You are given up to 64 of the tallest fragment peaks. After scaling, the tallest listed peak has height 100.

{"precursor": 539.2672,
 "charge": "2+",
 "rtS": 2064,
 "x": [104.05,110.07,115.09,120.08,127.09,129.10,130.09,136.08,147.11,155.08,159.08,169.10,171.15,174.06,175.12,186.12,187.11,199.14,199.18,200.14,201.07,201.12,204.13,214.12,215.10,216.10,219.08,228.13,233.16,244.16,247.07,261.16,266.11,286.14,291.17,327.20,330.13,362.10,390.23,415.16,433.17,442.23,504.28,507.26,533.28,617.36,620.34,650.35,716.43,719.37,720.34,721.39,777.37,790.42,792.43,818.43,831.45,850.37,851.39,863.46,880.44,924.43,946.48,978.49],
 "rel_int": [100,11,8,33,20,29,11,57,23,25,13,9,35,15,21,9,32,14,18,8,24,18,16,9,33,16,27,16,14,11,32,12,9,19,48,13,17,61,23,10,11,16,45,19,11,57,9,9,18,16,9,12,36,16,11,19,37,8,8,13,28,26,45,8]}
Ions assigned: 147.11 y1; 204.13 y2; 291.17 y3; 390.23 y4; 504.28 y5; 617.36 y6; 716.43 y7; 831.45 y8; 946.48 y9; 247.07 b2; 362.10 b3; 129.10 y1-H2O; 130.09 y1-NH3; 186.12 y2-H2O; 187.11 y2-NH3; 219.08 a2; 200.14 int. IN-CO; 214.12 int. NV; 215.10 int. DV; 228.13 int. IN; 327.20 int. VIN; 330.13 int. DDV; 442.23 int. DVIN; 104.05 imm. M
What it could be:
* MDDVINVSGK | 99%
PTMs: none
Formula: C44H76N12O17S
Calculated mass: 1076.5172 Da
Error: +2.4 ppm
Intensity explained: 52%
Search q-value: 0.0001
Protein match: Acetyl-coenzyme A synthetase (LOC116287700, A0A6P8H1G6)
Location: 534-543
Order taken from the database: none

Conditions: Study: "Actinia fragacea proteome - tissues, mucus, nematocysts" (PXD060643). Biological source: Actinia fragacea. The sample: material: nematocysts; extract: SDT buffer protein extract, trypsin digest. Enzymatic digestion was performed using trypsin. Tandem mass spectra were obtained on Q Exactive HF.